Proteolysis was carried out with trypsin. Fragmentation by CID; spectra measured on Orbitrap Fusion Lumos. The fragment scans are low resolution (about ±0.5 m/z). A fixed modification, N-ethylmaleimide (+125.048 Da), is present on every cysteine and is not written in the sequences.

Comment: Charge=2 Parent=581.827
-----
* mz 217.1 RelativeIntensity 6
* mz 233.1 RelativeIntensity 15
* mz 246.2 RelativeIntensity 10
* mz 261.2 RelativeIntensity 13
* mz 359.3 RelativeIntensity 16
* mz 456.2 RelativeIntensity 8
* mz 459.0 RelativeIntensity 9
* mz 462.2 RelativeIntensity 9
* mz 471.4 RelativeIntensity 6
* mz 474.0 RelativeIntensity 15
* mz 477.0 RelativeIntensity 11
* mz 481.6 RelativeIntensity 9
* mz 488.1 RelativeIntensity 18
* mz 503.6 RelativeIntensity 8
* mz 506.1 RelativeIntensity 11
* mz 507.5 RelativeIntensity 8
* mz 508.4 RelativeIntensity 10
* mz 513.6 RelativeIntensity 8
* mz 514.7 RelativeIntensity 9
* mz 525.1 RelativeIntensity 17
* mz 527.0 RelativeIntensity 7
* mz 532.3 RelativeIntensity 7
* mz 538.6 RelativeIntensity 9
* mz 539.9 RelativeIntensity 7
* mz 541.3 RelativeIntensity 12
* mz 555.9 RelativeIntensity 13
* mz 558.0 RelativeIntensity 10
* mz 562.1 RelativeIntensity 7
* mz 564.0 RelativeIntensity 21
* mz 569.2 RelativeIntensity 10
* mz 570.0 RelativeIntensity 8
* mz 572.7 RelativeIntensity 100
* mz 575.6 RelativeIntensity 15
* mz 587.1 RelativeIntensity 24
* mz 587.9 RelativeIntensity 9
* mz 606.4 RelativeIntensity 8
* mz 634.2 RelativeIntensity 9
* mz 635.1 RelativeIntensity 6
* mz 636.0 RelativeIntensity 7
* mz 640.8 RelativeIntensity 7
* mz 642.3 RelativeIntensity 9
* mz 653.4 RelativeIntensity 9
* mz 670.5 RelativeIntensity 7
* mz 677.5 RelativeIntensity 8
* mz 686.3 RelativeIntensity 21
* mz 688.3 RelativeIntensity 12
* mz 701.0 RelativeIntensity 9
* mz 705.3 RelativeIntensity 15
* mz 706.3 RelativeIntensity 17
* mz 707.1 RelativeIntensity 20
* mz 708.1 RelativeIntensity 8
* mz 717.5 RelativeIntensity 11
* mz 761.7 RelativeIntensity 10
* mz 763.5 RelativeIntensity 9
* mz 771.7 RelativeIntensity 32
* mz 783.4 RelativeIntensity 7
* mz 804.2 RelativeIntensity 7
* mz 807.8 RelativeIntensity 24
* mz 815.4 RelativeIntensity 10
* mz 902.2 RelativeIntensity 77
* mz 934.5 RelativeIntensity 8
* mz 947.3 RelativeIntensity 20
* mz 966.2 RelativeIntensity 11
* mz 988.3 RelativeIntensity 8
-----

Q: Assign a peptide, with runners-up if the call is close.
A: FLSEVVEIAR (very high)

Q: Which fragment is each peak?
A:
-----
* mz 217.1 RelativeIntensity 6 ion ?
* mz 233.1 RelativeIntensity 15 ion a2+
* mz 246.2 RelativeIntensity 10 ion y2+
* mz 261.2 RelativeIntensity 13 ion b2+
* mz 359.3 RelativeIntensity 16 ion y3+
* mz 456.2 RelativeIntensity 8 ion ?
* mz 459.0 RelativeIntensity 9 ion b4-H2O+
* mz 462.2 RelativeIntensity 9 ion ?
* mz 471.4 RelativeIntensity 6 ion ?
* mz 474.0 RelativeIntensity 15 ion ?
* mz 477.0 RelativeIntensity 11 ion b4+
* mz 481.6 RelativeIntensity 9 ion ?
* mz 488.1 RelativeIntensity 18 ion y4+
* mz 503.6 RelativeIntensity 8 ion ?
* mz 506.1 RelativeIntensity 11 ion ?
* mz 507.5 RelativeIntensity 8 ion ?
* mz 508.4 RelativeIntensity 10 ion y9++
* mz 513.6 RelativeIntensity 8 ion ?
* mz 514.7 RelativeIntensity 9 ion ?
* mz 525.1 RelativeIntensity 17 ion ?
* mz 527.0 RelativeIntensity 7 ion ?
* mz 532.3 RelativeIntensity 7 ion ?
* mz 538.6 RelativeIntensity 9 ion ?
* mz 539.9 RelativeIntensity 7 ion ?
* mz 541.3 RelativeIntensity 12 ion ?
* mz 555.9 RelativeIntensity 13 ion ?
* mz 558.0 RelativeIntensity 10 ion ?
* mz 562.1 RelativeIntensity 7 ion ?
* mz 564.0 RelativeIntensity 21 ion ?
* mz 569.2 RelativeIntensity 10 ion y5-H2O+
* mz 570.0 RelativeIntensity 8 ion ?
* mz 572.7 RelativeIntensity 100 ion precursor-H2O++
* mz 575.6 RelativeIntensity 15 ion ?
* mz 587.1 RelativeIntensity 24 ion y5+
* mz 587.9 RelativeIntensity 9 ion y5+ isotope
* mz 606.4 RelativeIntensity 8 ion ?
* mz 634.2 RelativeIntensity 9 ion ?
* mz 635.1 RelativeIntensity 6 ion ?
* mz 636.0 RelativeIntensity 7 ion ?
* mz 640.8 RelativeIntensity 7 ion ?
* mz 642.3 RelativeIntensity 9 ion ?
* mz 653.4 RelativeIntensity 9 ion ?
* mz 670.5 RelativeIntensity 7 ion ?
* mz 677.5 RelativeIntensity 8 ion ?
* mz 686.3 RelativeIntensity 21 ion y6+
* mz 688.3 RelativeIntensity 12 ion ?
* mz 701.0 RelativeIntensity 9 ion ?
* mz 705.3 RelativeIntensity 15 ion ?
* mz 706.3 RelativeIntensity 17 ion ?
* mz 707.1 RelativeIntensity 20 ion ?
* mz 708.1 RelativeIntensity 8 ion ?
* mz 717.5 RelativeIntensity 11 ion ?
* mz 761.7 RelativeIntensity 10 ion ?
* mz 763.5 RelativeIntensity 9 ion ?
* mz 771.7 RelativeIntensity 32 ion ?
* mz 783.4 RelativeIntensity 7 ion ?
* mz 804.2 RelativeIntensity 7 ion b7+
* mz 807.8 RelativeIntensity 24 ion ?
* mz 815.4 RelativeIntensity 10 ion y7+
* mz 902.2 RelativeIntensity 77 ion y8+
* mz 934.5 RelativeIntensity 8 ion ?
* mz 947.3 RelativeIntensity 20 ion ?
* mz 966.2 RelativeIntensity 11 ion ?
* mz 988.3 RelativeIntensity 8 ion b9+
-----

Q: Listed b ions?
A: b2, b4, b7 and b9.

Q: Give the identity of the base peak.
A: The peak at m/z 572.7 is precursor-H2O++: the whole peptide after loss of water.

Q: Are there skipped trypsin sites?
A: Missed cleavages: none.

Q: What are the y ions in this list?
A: y2, y3, y4, y5, y6, y7, y8 and y9.